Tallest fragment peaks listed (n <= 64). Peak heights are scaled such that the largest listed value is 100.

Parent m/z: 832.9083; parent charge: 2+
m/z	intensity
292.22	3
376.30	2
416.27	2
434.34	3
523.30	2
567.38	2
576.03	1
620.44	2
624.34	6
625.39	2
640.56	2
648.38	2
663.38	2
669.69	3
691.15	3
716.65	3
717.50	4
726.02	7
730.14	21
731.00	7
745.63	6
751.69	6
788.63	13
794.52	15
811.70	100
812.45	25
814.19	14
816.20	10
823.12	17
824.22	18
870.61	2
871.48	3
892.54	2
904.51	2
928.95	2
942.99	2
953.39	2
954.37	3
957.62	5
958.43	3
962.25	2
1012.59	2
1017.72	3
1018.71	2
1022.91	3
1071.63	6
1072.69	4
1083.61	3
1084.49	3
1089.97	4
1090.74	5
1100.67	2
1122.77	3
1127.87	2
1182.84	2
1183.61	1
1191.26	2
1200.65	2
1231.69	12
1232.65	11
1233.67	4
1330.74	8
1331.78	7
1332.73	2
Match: [Carbamyl]-YKVC[Carbamidomethyl]NYGLTFTQK [80%] or YK[Carbamyl]VC[Carbamidomethyl]NYGLTFTQK [10%]
Localization is not certain.
Measured neutral mass: 1663.802 Da
Assignments (first sequence):
mz,ion
376.30,y3
416.27,b3-18
434.34,b3
523.30,y4
624.34,y5
625.39,y5 13C
730.14,y12^2
794.52,y7
824.22,parent-18^2
871.48,b6
957.62,y8
958.43,y8 13C
1071.63,y9
1072.69,y9 13C
1231.69,y10
1232.65,y10 13C
1330.74,y11
1331.78,y11 13C

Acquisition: The study's record names Homo sapiens and Mus musculus. Sample details: method: CID, ion trap MS/MS peak list (MaxQuant). The digesting enzyme was trypsin. Expect fragment mass errors of up to 0.5 m/z.